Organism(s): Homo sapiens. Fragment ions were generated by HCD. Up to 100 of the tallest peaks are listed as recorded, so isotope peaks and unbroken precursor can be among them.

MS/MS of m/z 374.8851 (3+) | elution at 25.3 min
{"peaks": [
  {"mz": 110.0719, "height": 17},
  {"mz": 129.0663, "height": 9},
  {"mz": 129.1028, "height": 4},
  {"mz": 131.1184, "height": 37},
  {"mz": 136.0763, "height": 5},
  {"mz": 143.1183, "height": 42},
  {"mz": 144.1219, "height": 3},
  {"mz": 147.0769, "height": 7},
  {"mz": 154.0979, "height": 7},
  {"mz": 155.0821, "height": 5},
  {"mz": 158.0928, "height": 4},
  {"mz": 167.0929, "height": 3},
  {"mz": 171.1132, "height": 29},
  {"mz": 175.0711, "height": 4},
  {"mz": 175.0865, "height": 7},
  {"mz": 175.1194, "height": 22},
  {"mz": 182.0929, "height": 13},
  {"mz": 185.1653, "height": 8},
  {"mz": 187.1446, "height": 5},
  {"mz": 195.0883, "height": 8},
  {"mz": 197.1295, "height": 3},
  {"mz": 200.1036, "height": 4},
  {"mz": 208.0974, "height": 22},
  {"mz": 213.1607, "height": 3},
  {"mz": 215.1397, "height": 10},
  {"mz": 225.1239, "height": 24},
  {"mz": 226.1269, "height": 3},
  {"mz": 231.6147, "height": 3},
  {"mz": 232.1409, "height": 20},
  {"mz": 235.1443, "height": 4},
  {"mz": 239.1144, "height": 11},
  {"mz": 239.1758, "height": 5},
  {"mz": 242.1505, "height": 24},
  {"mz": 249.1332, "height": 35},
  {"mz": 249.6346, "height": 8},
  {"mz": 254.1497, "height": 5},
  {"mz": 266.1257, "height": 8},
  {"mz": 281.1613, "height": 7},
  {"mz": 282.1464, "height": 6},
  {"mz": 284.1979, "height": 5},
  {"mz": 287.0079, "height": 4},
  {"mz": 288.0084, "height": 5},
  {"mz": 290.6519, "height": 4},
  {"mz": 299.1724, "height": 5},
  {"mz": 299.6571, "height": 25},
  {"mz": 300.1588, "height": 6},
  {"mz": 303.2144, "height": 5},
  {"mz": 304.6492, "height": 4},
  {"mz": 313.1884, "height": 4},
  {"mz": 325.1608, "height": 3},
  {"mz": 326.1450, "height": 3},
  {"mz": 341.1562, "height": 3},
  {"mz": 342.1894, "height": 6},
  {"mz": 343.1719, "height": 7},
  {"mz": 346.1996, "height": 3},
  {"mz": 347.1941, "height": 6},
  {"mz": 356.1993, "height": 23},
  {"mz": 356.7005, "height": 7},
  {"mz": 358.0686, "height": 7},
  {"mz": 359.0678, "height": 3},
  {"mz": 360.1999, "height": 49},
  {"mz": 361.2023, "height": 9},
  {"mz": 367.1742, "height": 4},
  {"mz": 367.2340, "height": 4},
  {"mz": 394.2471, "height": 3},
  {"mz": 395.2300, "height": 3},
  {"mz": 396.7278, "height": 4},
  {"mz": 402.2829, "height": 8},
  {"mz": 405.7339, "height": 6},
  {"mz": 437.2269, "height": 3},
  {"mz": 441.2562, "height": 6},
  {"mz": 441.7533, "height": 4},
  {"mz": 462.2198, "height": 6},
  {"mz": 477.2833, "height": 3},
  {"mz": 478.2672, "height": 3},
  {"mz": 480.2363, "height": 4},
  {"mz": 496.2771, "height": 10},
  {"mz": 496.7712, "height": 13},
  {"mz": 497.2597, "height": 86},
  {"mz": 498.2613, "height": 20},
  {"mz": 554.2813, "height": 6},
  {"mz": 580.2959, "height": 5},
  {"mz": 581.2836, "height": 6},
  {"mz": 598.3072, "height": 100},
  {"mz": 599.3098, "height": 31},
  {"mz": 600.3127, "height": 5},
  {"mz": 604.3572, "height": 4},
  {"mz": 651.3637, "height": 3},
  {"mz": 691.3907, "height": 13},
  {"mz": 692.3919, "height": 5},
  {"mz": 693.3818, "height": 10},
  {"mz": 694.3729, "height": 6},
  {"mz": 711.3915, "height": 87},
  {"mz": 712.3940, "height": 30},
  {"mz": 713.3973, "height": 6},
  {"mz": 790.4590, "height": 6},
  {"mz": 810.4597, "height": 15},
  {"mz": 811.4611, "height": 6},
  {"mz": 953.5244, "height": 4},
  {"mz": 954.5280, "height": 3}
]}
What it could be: {"LQAVLTHQGR": "99%"}
Modifications: none
Matched intensity: 76%
Protein: Ubiquitin carboxyl-terminal hydrolase 14 (USP14, P54578)
Organism: Homo sapiens
Interpreted peaks:
* 175.1194 = y1
* 232.1409 = y2
* 360.1999 = y3
* 497.2597 = y4
* 249.1332 = y4++
* 598.3072 = y5
* 299.6571 = y5++
* 711.3915 = y6
* 356.1993 = y6++
* 810.4597 = y7
* 405.7339 = y7++
* 441.2562 = y8++
* 242.1505 = b2
* 313.1884 = b3
* 158.0928 = y1-NH3
* 342.1894 = y3-H2O
* 343.1719 = y3-NH3
* 480.2363 = y4-NH3
* 580.2959 = y5-H2O
* 581.2836 = y5-NH3
* 290.6519 = y5-H2O++
* 693.3818 = y6-H2O
* 347.1941 = y6-H2O++
* 396.7278 = y7-H2O++
* 496.2771 = y9-H2O++
* 496.7712 = y9-NH3++
* 225.1239 = b2-NH3
* 394.2471 = b4-H2O
* 395.2300 = b4-NH3
* 143.1183 = internal AV-CO
* 171.1132 = internal AV
* 185.1653 = internal VL-CO
* 187.1446 = internal LT-CO
* 197.1295 = internal LT-H2O
* 200.1036 = internal QA
* 213.1607 = internal VL
* 215.1397 = internal LT
* 239.1144 = internal TH
* 266.1257 = internal HQ
* 284.1979 = internal AVL
* 299.1724 = internal QAV
* 367.1742 = internal THQ
* 110.0719 = imm H
* 144.1219 = internal AV-CO 13C
* 226.1269 = b2-NH3 13C
* 249.6346 = y4++ 13C
* 300.1588 = y5++ 13C
* 356.7005 = y6++ 13C
* 361.2023 = y3 13C
* 498.2613 = y4 13C
* 599.3098 = y5 13C
* 600.3127 = y5 13C2
* 712.3940 = y6 13C
* 713.3973 = y6 13C2
* 811.4611 = y7 13C